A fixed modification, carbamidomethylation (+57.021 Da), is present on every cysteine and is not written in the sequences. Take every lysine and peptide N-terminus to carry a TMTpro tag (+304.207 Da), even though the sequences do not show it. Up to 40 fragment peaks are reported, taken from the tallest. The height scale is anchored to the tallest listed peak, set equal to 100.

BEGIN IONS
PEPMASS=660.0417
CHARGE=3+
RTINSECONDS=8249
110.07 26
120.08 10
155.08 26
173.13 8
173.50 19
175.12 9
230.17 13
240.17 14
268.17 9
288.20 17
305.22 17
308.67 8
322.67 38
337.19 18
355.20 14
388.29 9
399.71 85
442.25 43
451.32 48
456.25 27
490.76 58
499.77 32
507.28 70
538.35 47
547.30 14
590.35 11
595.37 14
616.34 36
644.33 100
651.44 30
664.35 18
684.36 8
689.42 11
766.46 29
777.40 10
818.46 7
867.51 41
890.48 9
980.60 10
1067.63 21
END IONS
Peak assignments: y1 +K = 451.32, y2 +S = 538.35, y3 +L = 651.44, y4 +D = 766.46, y5 +T = 867.51, y6 +I = 980.60, y7 +S = 1067.63, b2 +SD = 507.28, b3 +H = 644.33, b3 2+ = 322.67, b5 2+ +PG = 399.71, b6 2+ +I = 456.25, b7 2+ +S = 499.77, b10 2+ +ITD = 664.35, b7-H2O 2+ = 490.76, b8-H2O 2+ = 547.30, a3 = 616.34, PG internal = 155.08, PGI internal = 268.17, PGIS internal = 355.20, imm(H) = 110.07, intact tag = 305.22
Putative peptide: SDHPGISITDLSK [0.99]
PTMs: only the fixed ones
Molecular formula: C74[13C]14H146N18[15N]4O28
Mass error: +0.2 ppm
Share of listed intensity explained: 77%
Cleavages seen: 10 of 12
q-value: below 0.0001
Species: Mus musculus
Observed mass: 1977.103 Da
Stretches of unproven order: S1-D2, P4-G5

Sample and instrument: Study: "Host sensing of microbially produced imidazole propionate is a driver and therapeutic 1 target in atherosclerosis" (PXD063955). organism=Mus musculus. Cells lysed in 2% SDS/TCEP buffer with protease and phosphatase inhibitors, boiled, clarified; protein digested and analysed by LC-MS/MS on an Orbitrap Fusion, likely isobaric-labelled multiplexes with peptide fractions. The peptides result from digestion with trypsin. Mass spectrometer Orbitrap Fusion, fragmentation HCD.